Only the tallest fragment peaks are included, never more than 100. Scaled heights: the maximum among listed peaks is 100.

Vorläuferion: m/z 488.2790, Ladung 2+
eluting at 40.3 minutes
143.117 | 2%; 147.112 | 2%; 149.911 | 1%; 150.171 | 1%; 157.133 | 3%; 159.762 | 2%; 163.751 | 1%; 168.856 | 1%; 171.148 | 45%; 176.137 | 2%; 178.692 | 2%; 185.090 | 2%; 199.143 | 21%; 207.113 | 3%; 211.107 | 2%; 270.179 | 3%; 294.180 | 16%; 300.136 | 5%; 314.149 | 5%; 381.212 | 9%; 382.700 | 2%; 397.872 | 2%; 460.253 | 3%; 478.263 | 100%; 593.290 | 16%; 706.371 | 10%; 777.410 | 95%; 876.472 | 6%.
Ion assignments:
147.112 → y1 +K
294.180 → y2 +F
381.212 → y3 +S
478.263 → y4 +P
593.290 → y5 +D
706.371 → y6 +L
777.410 → y7 +A
876.472 → y8 +V
199.143 → b2 +VV
270.179 → b3 +A
460.253 → y4-H2O
171.148 → a2
185.090 → int(PS)
Best hit: VVALDPSFK
Posterior probability: 99%
Modifications: none
Elemental formula: C46H74N10O13
Calculated monoisotopic mass: 974.5437 Da
Error: -0.2 ppm
Matched intensity: 91%
Protein match: Alpha,alpha-trehalose-phosphate synthase [UDP-forming] 5 (TPS5, O23617)
Species: Arabidopsis thaliana
Residues the ladder does not order: none

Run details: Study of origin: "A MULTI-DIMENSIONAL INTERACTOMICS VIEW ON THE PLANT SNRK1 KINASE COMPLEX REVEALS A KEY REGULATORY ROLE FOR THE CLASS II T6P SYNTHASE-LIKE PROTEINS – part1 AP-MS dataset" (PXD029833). Taxon: Arabidopsis thaliana. Cleaved with trypsin.